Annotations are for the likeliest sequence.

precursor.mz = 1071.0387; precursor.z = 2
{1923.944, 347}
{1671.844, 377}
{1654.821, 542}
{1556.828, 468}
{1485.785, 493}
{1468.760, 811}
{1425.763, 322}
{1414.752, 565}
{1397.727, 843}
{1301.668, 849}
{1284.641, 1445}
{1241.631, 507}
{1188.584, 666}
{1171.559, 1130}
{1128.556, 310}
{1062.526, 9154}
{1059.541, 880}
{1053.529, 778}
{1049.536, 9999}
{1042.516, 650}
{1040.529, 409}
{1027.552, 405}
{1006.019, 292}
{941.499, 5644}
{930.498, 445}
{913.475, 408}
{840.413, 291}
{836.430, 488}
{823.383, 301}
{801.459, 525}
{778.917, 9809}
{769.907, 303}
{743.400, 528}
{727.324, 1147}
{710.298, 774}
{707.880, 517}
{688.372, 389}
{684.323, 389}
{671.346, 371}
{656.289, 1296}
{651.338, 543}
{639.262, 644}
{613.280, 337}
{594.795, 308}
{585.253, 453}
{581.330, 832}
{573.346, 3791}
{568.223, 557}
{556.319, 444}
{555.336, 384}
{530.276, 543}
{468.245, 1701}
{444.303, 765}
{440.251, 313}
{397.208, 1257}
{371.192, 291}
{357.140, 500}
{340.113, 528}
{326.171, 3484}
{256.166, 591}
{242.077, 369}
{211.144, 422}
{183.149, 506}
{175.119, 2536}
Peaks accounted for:
mz,ion
175.119,y1 +R
444.303,y3 +LR
573.346,y4 +E
688.372,y5 +D
801.459,y6 +L
930.498,y7 +E
1059.541,y8 +E
1188.584,y9 +E
594.795,y9²⁺
1301.668,y10 +I
651.338,y10²⁺
1414.752,y11 +I
707.880,y11²⁺
1485.785,y12 +A
743.400,y12²⁺
1556.828,y13 +A
778.917,y13²⁺
1671.844,y14 +D
836.430,y14²⁺
941.499,y16²⁺ +PL
1006.019,y17²⁺ +E
357.140,b3 +[Carbamyl]-SEP
585.253,b5 +LD
656.289,b6 +A
727.324,b7 +A
840.413,b8 +I
555.336,y4-H2O
556.319,y4-NH3
671.346,y5-NH3
913.475,y7-NH3
1042.516,y8-NH3
1171.559,y9-NH3
1284.641,y10-NH3
1397.727,y11-NH3
1468.760,y12-NH3
769.907,y13-H2O²⁺
1654.821,y14-NH3
242.077,b2-H2O
1062.526,precursor-NH3²⁺
183.149,PL-CO internal
211.144,PL internal
256.166,AAI internal
326.171,PLD internal
371.192,LDAA internal
397.208,PLDA internal
468.245,PLDAA internal
581.330,PLDAAI internal
Leading candidate: [Carbamyl]-SEPLDAAIIEEELDELRR (99%)
Elemental formula: C90H149N25O35; Precursor error: -0.9 ppm; Explained intensity: 78%; Bonds covered: 16 of 17; Taxon: Homo sapiens

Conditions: The sample analysed here came from Homo sapiens. Recorded for this sample: clinical group: histologically normal; time: adult; material: CD4+ T cells; extract: basic reversed-phase peptide fractionation; method: basic reversed-phase fractionation, LTQ Orbitrap Elite; fraction: 21. Protein digestion was performed with trypsin. Precursors were fragmented using HCD.